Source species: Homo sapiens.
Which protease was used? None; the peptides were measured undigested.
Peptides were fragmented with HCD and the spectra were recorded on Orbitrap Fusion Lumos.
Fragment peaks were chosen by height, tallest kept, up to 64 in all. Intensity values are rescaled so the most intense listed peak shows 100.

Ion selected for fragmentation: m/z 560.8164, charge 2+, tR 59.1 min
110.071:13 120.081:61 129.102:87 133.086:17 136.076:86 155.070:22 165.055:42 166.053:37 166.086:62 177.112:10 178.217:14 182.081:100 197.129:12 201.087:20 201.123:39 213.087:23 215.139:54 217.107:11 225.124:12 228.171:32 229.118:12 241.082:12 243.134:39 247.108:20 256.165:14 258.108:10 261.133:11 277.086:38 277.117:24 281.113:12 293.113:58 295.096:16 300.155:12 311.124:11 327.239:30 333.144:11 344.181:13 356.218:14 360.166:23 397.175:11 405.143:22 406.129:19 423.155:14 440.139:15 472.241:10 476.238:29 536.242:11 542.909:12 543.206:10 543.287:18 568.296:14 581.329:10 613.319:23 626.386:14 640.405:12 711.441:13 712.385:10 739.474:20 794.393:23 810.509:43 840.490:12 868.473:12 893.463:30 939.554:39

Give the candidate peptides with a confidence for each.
{"VKVPTTLAEY": "99%"}

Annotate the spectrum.
| m/z | ion |
|---|---|
| 136.076 | immonium Y |
| 182.081 | y1+ |
| 228.171 | b2+ |
| 293.113 | y2-H2O+ |
| 300.155 | internal-PTT |
| 311.124 | y2+ |
| 327.239 | b3+ |
| 613.319 | internal-PTTLAE |
| 626.386 | b6+ |
| 739.474 | b7+ |
| 794.393 | y7+ |
| 810.509 | b8+ |
| 893.463 | y8+ |
| 939.554 | b9+ |

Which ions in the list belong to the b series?
b2, b3, b6, b7, b8 and b9.

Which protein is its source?
Ubiquitin-conjugating enzyme E2 R1 (CDC34, P49427), residues 181 to 190; number of other genes with the same peptide: 1.